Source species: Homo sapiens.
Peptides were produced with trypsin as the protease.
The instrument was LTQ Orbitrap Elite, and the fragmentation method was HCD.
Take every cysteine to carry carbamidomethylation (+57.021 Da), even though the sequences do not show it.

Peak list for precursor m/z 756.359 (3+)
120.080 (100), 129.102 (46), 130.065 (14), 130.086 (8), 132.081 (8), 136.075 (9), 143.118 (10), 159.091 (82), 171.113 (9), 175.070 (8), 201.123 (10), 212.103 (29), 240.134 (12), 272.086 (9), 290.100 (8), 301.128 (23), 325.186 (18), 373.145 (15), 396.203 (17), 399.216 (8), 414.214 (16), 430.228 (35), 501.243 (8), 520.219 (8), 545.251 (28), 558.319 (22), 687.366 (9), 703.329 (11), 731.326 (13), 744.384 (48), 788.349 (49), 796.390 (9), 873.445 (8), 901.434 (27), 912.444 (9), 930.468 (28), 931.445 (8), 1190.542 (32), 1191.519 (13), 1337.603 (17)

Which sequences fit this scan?
HYLMWGLSSDFWGEKPNLS
Estimated probability: 99%

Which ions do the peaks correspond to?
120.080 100 imm(F)
129.102 46 n/a
130.065 14 n/a
130.086 8 n/a
132.081 8 n/a
136.075 9 imm(Y)
143.118 10 GL-CO internal
159.091 82 imm(W)
171.113 9 GL internal
175.070 8 SS internal
201.123 10 y2-H2O
212.103 29 PN internal
240.134 12 n/a
272.086 9 n/a
290.100 8 n/a
301.128 23 b2
325.186 18 PNL internal
373.145 15 n/a
396.203 17 b3-H2O
399.216 8 n/a
414.214 16 b3
430.228 35 y4
501.243 8 WGEK internal
520.219 8 FWGE internal
545.251 28 b4
558.319 22 y5
687.366 9 y6
703.329 11 n/a
731.326 13 b5
744.384 48 y7
788.349 49 b6
796.390 9 n/a
873.445 8 a7
901.434 27 b7
912.444 9 y8-H2O
930.468 28 y8
931.445 8 n/a
1190.542 32 b10
1191.519 13 n/a
1337.603 17 b11

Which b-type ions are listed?
b2, b3, b4, b5, b6, b7, b10 and b11.

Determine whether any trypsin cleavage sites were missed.
No.

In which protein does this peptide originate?
Complement C3 (C3, P01024), residues 1601 to 1619.

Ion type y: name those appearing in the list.
y4, y5, y6, y7 and y8.